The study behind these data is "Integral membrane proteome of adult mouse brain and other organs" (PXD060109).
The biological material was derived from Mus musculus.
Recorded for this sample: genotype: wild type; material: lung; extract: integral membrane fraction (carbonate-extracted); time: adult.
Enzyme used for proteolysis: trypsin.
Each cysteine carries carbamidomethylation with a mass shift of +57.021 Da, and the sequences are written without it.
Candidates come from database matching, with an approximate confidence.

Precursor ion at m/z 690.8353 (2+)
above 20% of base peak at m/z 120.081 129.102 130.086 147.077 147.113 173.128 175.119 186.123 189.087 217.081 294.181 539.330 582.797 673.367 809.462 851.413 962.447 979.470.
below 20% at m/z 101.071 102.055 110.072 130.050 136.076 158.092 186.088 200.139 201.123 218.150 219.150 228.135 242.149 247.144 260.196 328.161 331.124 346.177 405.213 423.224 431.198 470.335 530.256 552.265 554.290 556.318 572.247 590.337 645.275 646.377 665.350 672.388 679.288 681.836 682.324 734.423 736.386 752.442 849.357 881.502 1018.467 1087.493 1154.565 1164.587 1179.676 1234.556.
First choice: SEGKQDALEEFK
Confidence: confident, 99%
Runners-up: -
Elemental formula: C59H93N15O23; Calculated mass: 1379.6569 Da; Bonds covered: 10 of 11; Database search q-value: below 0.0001; From protein: Phospholipid-transporting ATPase ABCA3 (Abca3, Q8R420); Position in protein: 1617-1628; Organism: Mus musculus; Order taken from the database: S1-E2
Assignments:
- imm. Q, 101.071
- imm. E, 102.055
- imm. F, 120.081
- y1-H2O, 129.102
- y1-NH3, 130.086
- y1, 147.113
- a2, 189.087
- b2, 217.081
- y2, 294.181
- y3-H2O, 405.213
- y3, 423.224
- b5, 530.256
- y4, 552.265
- y9²⁺, 554.290
- y10²⁺, 582.797
- y5, 665.350
- prec-NH3²⁺, 682.324
- y6, 736.386
- y7, 851.413
- y8-NH3, 962.447
- y8, 979.470
- b10, 1087.493
- y10, 1164.587
- b11, 1234.556